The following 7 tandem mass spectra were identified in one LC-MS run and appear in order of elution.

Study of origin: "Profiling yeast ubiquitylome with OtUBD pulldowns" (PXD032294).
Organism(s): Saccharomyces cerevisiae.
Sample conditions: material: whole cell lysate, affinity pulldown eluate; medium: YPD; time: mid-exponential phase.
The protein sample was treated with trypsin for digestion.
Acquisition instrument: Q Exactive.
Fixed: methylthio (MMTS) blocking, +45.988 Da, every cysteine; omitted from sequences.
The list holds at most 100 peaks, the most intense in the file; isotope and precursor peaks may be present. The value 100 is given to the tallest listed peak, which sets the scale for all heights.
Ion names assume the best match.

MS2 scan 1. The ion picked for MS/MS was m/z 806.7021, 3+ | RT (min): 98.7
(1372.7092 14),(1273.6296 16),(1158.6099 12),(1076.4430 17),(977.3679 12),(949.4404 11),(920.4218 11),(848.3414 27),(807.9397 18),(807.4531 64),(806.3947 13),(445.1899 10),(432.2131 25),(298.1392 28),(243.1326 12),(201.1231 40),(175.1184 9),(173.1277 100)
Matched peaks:
175.1184	y1 +R
432.2131	y4 +GAE
848.3414	y8
977.3679	y9 +E
1076.4430	y10 +V
201.1231	b2 +SI
445.1899	b4 +ED
173.1277	a2
243.1326	int(IE)
Candidate: SIEDVQEEVQGKVEGEDDGAER
Assignment confidence: 90%
Calculated monoisotopic mass: 2417.0830 Da
Protein match: Conserved oligomeric Golgi complex subunit 8 (COG8, Q04632)
Organism: Saccharomyces cerevisiae
Residues the ladder does not order: S1-I2, E3-D4, V5-K12, G15-D18, G19-E21

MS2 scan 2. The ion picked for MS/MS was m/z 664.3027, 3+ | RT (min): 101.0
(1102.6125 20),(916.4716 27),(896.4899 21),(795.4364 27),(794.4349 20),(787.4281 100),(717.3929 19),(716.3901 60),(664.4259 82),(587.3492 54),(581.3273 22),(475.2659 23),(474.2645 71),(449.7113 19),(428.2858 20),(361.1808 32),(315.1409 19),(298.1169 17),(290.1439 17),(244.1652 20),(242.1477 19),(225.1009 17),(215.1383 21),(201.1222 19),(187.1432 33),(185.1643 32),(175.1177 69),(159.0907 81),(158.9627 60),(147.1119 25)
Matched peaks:
175.1177	y1 +R
290.1439	y2 +D
361.1808	y3 +A
474.2645	y4 +I
587.3492	y5 +I
716.3901	y6 +E
787.4281	y7 +A
916.4716	y8 +E
315.1409	b2 +WQ
298.1169	b2-NH3
159.0907	imm. W
475.2659	y4 isotope
717.3929	y6 isotope
Candidate: WQSEAEDQTEAEIIADR
Assignment confidence: 99%
Calculated monoisotopic mass: 1989.8916 Da
Protein match: Partitioning protein REP1 (REP1, P03871)
Organism: Saccharomyces cerevisiae
Residues the ladder does not order: W1-Q2, S3-T9

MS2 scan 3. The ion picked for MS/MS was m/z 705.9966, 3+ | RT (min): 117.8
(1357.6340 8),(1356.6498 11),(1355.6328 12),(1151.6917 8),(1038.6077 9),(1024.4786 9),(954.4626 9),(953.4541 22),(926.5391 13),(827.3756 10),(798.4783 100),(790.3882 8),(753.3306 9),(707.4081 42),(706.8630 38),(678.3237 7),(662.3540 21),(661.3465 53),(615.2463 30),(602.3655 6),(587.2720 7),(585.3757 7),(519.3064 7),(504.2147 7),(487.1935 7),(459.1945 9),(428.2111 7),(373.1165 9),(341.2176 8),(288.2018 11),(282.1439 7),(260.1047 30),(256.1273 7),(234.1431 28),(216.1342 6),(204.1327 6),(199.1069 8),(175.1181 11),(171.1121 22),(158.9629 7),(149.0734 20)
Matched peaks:
234.1431	y2 +SK
661.3465	y6
790.3882	y7 +E
953.4541	y8 +Y
1024.4786	y9 +A
1355.6328	y12 +PSF
678.3237	y12 2+
171.1121	b2 +GL
216.1342	y2-H2O
428.2111	int(PSKD)
662.3540	y6 isotope
954.4626	y8 isotope
Candidate: GLPTTAACPSFAYEPSKDSK
Assignment confidence: 90%
Calculated monoisotopic mass: 2114.9653 Da
Protein match: Urea amidolyase (DUR1,2, P32528)
Organism: Saccharomyces cerevisiae
Residues the ladder does not order: G1-L2, P3-C8, P9-F11, P15-D18, S19-K20

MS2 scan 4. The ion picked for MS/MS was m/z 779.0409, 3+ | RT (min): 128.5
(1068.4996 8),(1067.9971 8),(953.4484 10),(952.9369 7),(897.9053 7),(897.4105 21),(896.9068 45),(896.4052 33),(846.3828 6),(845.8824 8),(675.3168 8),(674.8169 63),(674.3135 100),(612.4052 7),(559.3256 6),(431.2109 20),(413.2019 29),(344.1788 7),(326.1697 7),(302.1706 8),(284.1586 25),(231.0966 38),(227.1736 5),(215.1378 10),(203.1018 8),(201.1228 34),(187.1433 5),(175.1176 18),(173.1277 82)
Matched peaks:
175.1176	y1 +R
559.3256	y4 +LRD
674.3135	y11 2+
845.8824	y14 2+ +VED
896.4052	y15 2+ +T
952.9369	y16 2+ +I
1067.9971	y18 2+ +TE
201.1228	b2 +SI
302.1706	b3 +T
431.2109	b4 +E
284.1586	b3-H2O
413.2019	b4-H2O
173.1277	a2
187.1433	int(IT-CO)
203.1018	int(TE-CO)
215.1378	int(IT)
231.0966	int(TE)
326.1697	int(ITE-H2O)
344.1788	int(ITE)
674.8169	y11 2+ isotope
675.3168	y11 2+ 2nd isotope
846.3828	y14 2+ isotope
896.9068	y15 2+ isotope
897.4105	y15 2+ 2nd isotope
897.9053	y15 2+ 3rd isotope
1068.4996	y18 2+ isotope
Candidate: SITEITVEDPNEAFDDLRDR
Assignment confidence: 90%
Calculated monoisotopic mass: 2334.0975 Da
Protein match: Histone acetyltransferase type B catalytic subunit (HAT1, Q12341)
Organism: Saccharomyces cerevisiae
Residues the ladder does not order: S1-I2, V7-D9, P10-D16, L17-D19

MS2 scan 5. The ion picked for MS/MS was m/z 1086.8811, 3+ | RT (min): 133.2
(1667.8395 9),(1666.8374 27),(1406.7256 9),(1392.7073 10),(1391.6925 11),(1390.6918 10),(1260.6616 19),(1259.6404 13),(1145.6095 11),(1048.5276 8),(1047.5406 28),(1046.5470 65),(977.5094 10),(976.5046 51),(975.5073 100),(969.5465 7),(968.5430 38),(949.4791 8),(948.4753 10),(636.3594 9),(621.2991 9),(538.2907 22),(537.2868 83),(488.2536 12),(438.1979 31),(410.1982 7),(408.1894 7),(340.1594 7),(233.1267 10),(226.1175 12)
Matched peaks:
537.2868	y4
636.3594	y5 +V
975.5073	y8 +PNQ
488.2536	y8 2+
1046.5470	y9 +A
1145.6095	y10 +V
1259.6404	y11 +N
1406.7256	y12 +F
1666.8374	y14 +PY
1391.6925	b14
410.1982	b5-H2O
226.1175	int(PQ)
340.1594	int(PNQ)
408.1894	int(PYF)
438.1979	int(PAGPD)
621.2991	int(PYFNV)
538.2907	y4 isotope
976.5046	y8 isotope
977.5094	y8 2nd isotope
1392.7073	b14 isotope
1667.8395	y14 isotope
Candidate: TTPAGPDPSNVILQSNPYFNVAPNQVPQHR
Assignment confidence: 90%
Calculated monoisotopic mass: 3257.6218 Da
Protein match: Uncharacterized membrane protein TOS7 (TOS7, Q08157)
Organism: Saccharomyces cerevisiae
Residues the ladder does not order: T1-Q14, S15-N16, P17-Y18, P23-Q25, P27-R30

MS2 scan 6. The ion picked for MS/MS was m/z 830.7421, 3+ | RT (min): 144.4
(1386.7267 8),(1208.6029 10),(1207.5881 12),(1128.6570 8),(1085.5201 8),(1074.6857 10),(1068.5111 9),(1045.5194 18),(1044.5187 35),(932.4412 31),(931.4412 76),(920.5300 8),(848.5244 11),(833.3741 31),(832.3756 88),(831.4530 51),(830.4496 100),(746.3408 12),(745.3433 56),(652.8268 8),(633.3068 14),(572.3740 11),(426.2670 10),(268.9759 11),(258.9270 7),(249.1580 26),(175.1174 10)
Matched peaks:
175.1174	y1 +R
745.3433	y6
832.3756	y7 +S
931.4412	y8 +V
1044.5187	y9 +L
1207.5881	y10 +Y
633.3068	b12-H2O 2+
1085.5201	b20-NH3 2+
746.3408	y6 isotope
833.3741	y7 isotope
932.4412	y8 isotope
1045.5194	y9 isotope
Candidate: QLLHSAVGLCNTYLVSPEQSER
Assignment confidence: 90%
Calculated monoisotopic mass: 2489.2043 Da
Protein match: Bud site selection protein RAX1 (RAX1, Q08760)
Organism: Saccharomyces cerevisiae
Residues the ladder does not order: Q1-T12, P17-E21

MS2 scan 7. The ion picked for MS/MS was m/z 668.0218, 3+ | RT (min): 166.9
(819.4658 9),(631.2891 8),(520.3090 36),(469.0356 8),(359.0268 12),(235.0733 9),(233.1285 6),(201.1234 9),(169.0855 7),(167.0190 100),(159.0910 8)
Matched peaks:
520.3090	y4
819.4658	y6 +LW
235.0733	b2 +SM[Oxidation]
631.2891	b5 +WPL
159.0910	imm. W
Candidate: SM[Oxidation]WPLPLNVELWPYIK
Assignment confidence: 90%
Calculated monoisotopic mass: 2001.0434 Da
Protein match: Protein COS2 (COS2, P0CX12)
Organism: Saccharomyces cerevisiae
Residues the ladder does not order: S1-M2, W3-L5, P6-E10, L11-W12, P13-K16